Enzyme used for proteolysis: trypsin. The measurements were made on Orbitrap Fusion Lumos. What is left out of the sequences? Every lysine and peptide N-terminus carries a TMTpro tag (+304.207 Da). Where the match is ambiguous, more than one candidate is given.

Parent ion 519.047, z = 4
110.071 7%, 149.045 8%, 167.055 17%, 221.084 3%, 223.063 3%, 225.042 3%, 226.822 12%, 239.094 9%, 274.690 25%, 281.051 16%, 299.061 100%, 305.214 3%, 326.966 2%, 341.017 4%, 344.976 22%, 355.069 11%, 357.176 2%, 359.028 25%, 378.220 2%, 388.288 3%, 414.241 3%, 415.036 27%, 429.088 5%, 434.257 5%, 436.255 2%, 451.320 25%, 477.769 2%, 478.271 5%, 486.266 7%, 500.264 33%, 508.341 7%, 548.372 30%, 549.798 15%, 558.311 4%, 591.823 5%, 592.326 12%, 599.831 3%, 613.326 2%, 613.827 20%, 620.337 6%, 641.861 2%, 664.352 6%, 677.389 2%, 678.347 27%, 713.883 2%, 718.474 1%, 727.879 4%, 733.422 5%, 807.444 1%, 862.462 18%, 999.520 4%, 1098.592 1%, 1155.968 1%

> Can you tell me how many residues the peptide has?
A total of 12 residues.

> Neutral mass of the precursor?
Mass (neutral) 2072.159 Da, computed as (m/z − 1.00728) × 4.

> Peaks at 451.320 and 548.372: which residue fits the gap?
The gap comes to 97.052. The residue that fits is proline (P), residue mass 97.053.

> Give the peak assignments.
  500.264 b5++
  548.372 y2
  678.347 b8++
  451.320 y1
  274.690 y2++
  613.827 b7++
  862.462 b4
  549.798 b6++
  110.071 imm(H)
  620.337 b2
  733.422 b3
  434.257 b1
  999.520 b5
  727.879 b9++
  305.214 cleaved tag
  357.176 internal VQE
  1098.592 b6
  718.474 y4

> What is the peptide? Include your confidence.
EWIEHVQEVAPK (secure)

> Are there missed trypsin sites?
No missed sites.

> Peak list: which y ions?
y1, y2 and y4.